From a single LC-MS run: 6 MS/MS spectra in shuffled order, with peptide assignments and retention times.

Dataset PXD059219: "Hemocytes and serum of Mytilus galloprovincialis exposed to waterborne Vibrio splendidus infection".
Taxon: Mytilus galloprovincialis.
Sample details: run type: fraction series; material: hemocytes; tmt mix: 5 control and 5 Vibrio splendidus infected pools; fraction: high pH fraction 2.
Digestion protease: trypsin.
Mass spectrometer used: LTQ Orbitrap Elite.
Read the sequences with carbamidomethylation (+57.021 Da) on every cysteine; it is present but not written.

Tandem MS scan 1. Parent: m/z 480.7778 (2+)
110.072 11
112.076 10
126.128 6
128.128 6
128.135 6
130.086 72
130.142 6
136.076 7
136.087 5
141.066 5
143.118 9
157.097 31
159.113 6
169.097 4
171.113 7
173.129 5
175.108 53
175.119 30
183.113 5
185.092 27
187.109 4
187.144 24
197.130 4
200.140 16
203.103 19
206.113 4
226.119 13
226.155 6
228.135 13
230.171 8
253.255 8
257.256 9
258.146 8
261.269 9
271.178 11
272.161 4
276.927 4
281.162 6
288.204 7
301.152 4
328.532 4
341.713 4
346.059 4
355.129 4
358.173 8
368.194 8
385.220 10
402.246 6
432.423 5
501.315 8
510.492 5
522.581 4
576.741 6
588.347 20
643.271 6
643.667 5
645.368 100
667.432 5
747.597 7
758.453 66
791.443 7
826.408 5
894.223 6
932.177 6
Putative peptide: TTLGSVNLR
Match probability: 99%
Runners-up: nothing close
Annotated peaks: 175.119 is y1; 288.204 is y2; 402.246 is y3; 501.315 is y4; 588.347 is y5; 645.368 is y6; 758.453 is y7; 203.103 is b2; 271.178 is y2-NH3; 385.220 is y3-NH3; 185.092 is b2-H2O; 175.108 is a2; 143.118 is int. LG-CO; 159.113 is int. SV-CO; 169.097 is int. SV-H2O; 171.113 is int. LG; 187.109 is int. SV; 200.140 is int. NL-CO; 228.135 is int. NL; 258.146 is int. LGS; 272.161 is int. TLG; 301.152 is int. SVN; 358.173 is int. GSVN
RT: 64.2 min

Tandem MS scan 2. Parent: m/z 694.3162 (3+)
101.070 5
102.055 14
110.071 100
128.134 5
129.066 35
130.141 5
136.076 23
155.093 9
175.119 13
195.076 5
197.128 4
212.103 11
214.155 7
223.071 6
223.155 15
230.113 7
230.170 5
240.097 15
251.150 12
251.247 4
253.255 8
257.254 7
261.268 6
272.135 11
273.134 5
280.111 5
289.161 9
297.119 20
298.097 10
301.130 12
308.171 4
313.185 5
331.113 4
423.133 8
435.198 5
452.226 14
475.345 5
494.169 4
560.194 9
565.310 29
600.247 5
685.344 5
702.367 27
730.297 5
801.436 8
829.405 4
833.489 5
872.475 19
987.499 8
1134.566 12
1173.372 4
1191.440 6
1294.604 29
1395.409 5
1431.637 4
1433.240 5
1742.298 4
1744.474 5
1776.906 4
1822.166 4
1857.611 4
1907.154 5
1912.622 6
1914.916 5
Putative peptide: EQGATYHCFDAVHIYNR
Match probability: 99%
Runners-up: nothing close
Annotated peaks: 175.119 is y1; 289.161 is y2; 452.226 is y3; 565.310 is y4; 702.367 is y5; 801.436 is y6; 872.475 is y7; 987.499 is y8; 1134.566 is y9; 1294.604 is y10; 272.135 is y2-NH3; 435.198 is y3-NH3; 685.344 is y5-NH3; 240.097 is b2-H2O; 297.119 is b3-H2O; 1191.440 is b10-H2O; 102.055 is a1; 230.113 is a2; 129.066 is int. GA; 223.155 is int. HI-CO; 251.150 is int. HI; 273.134 is int. YH-CO; 298.097 is int. HC; 301.130 is int. YH; 308.171 is int. AVH; 423.133 is int. CFD; 494.169 is int. CFDA; 560.194 is int. HCFD; 101.070 is imm. Q; 110.071 is imm. H; 136.076 is imm. Y
RT: 80.1 min

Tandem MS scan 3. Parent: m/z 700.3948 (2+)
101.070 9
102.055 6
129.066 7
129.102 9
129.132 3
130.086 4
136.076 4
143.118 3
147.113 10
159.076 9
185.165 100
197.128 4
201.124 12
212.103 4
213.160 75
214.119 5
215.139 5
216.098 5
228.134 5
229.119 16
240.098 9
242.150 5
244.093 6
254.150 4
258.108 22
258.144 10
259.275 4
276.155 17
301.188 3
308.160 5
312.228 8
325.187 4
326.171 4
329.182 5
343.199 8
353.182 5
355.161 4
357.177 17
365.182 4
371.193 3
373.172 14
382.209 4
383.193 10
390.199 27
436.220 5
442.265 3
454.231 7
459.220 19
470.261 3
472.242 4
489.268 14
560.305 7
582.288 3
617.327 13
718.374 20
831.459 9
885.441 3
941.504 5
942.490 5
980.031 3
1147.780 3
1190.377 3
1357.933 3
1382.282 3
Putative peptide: VLVEQLTGAVNEK
Match probability: 99%
Runners-up: nothing close
Annotated peaks: 147.113 is y1; 276.155 is y2; 390.199 is y3; 489.268 is y4; 560.305 is y5; 617.327 is y6; 718.374 is y7; 831.459 is y8; 213.160 is b2; 312.228 is b3; 129.102 is y1-H2O; 130.086 is y1-NH3; 258.144 is y2-H2O; 373.172 is y3-NH3; 472.242 is y4-NH3; 941.504 is y9-H2O; 942.490 is y9-NH3; 185.165 is a2; 129.066 is int. GA; 159.076 is int. TG; 197.128 is int. LT-H2O; 201.124 is int. VE-CO; 214.119 is int. VN; 215.139 is int. LT; 216.098 is int. NE-CO; 228.134 is int. GAV; 229.119 is int. VE; 240.098 is int. EQ-H2O; 242.150 is int. QL; 244.093 is int. NE; 258.108 is int. EQ; 325.187 is int. QLT-H2O; 329.182 is int. TGAV; 343.199 is int. QLT; 353.182 is int. EQL-H2O; 357.177 is int. VEQ; 371.193 is int. EQL; 470.261 is int. LVEQ; 101.070 is imm. Q; 102.055 is imm. E
RT: 97.9 min

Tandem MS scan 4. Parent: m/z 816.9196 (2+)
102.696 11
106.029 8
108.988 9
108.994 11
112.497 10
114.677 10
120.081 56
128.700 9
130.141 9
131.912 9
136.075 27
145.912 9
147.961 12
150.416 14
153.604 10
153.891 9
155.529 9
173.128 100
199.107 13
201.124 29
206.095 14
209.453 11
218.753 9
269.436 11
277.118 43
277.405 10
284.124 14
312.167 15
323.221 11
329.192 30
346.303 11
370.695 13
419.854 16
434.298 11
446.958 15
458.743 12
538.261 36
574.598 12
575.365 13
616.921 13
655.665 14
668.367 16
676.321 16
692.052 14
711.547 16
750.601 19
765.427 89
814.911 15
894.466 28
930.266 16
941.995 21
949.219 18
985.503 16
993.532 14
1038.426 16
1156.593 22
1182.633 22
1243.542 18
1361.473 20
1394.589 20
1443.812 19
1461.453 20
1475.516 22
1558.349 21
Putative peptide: TVFEYVEPLPEGPR
Match probability: 99%
Runners-up: nothing close
Annotated peaks: 329.192 is y3; 668.367 is y6; 765.427 is y7; 894.466 is y8; 993.532 is y9; 1156.593 is y10; 201.124 is b2; 312.167 is y3-NH3; 538.261 is y5-NH3; 173.128 is a2; 284.124 is int. PEG; 120.081 is imm. F; 136.075 is imm. Y
RT: 127.9 min

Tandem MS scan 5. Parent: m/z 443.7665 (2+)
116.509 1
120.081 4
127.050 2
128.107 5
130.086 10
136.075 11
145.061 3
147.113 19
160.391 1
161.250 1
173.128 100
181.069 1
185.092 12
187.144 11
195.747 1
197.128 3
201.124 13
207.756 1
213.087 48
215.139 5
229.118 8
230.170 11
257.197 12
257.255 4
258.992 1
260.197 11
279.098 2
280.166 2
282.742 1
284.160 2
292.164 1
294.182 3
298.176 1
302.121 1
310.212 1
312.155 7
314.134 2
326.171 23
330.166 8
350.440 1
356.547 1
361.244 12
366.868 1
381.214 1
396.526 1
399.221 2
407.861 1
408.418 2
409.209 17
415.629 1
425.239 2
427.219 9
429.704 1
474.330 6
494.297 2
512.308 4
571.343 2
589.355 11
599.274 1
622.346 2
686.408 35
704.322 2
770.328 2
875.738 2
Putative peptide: SIPDLTLK
Match probability: 99%
Runners-up: nothing close
Annotated peaks: 147.113 is y1; 260.197 is y2; 361.244 is y3; 474.330 is y4; 589.355 is y5; 686.408 is y6; 201.124 is b2; 298.176 is b3; 130.086 is y1-NH3; 571.343 is y5-H2O; 280.166 is b3-H2O; 173.128 is a2; 185.092 is int. PD-CO; 187.144 is int. LT-CO; 197.128 is int. LT-H2O; 213.087 is int. PD; 215.139 is int. LT; 229.118 is int. DL; 312.155 is int. DLT-H2O; 326.171 is int. IPD; 330.166 is int. DLT; 427.219 is int. PDLT
RT: 91.2 min

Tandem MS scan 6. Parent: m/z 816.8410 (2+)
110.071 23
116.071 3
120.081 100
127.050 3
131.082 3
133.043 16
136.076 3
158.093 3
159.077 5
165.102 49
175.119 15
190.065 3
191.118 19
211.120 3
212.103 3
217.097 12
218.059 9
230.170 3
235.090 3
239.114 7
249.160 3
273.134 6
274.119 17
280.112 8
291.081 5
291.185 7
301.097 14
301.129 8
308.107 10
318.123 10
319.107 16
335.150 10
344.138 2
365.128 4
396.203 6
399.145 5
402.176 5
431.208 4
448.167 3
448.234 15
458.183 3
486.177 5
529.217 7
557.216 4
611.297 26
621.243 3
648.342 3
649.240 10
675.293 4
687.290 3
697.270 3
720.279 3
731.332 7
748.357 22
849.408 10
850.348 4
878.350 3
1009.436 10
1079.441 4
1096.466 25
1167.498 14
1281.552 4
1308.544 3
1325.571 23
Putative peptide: FCGTASCTHYLCR
Match probability: 99%
Runners-up: nothing close
Annotated peaks: 175.119 is y1; 335.150 is y2; 448.234 is y3; 611.297 is y4; 748.357 is y5; 849.408 is y6; 1009.436 is y7; 1096.466 is y8; 1167.498 is y9; 1325.571 is y11; 308.107 is b2; 365.128 is b3; 158.093 is y1-NH3; 318.123 is y2-NH3; 431.208 is y3-NH3; 731.332 is y5-NH3; 1079.441 is y8-NH3; 1308.544 is y11-NH3; 448.167 is b4-H2O; 280.112 is a2; 131.082 is int. GT-CO; 159.077 is int. GT; 190.065 is int. CG-CO; 211.120 is int. TH-CO; 218.059 is int. CG; 239.114 is int. TH; 273.134 is int. HY-CO; 301.097 is int. CGT-H2O; 301.129 is int. HY; 319.107 is int. CGT; 399.145 is int. CTH; 402.176 is int. THY; 486.177 is int. SCTH; 110.071 is imm. H; 120.081 is imm. F; 133.043 is imm. C(cam); 136.076 is imm. Y
RT: 53.7 min